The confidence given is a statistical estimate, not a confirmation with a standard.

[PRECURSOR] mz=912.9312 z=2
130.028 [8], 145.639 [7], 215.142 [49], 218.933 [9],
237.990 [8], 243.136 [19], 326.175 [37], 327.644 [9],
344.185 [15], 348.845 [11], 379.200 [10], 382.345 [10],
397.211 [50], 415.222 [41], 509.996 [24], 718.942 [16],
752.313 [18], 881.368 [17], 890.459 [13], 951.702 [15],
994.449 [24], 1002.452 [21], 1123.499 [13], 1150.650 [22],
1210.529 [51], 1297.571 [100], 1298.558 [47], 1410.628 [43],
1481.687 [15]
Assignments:
* 1297.571 = y11
* 1210.529 = y10
* 397.211 = b4-H2O
* 215.142 = a2
* 1410.628 = y12
* 415.222 = b4
* 326.175 = b3-H2O
* 994.449 = y8
* 243.136 = b2
* 752.313 = y6
* 881.368 = y7
* 1481.687 = y13
* 344.185 = b3
* 1123.499 = y9
Sequence: EITALSSEIESEQ[+0.9840]EMK
Confidence: near certain
Other contenders: none
Modified residues: deamidation on Q13; Calculated mass: 1823.8346 Da; Backbone bonds with an ion: 9 of 15; Protein: Butyrophilin subfamily 3 member A2 (BTN3A2, P78410); Neutral mass: 1823.848 Da

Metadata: The sample derives from Homo sapiens. Cleavage enzyme: trypsin. Fragmentation was carried out by HCD.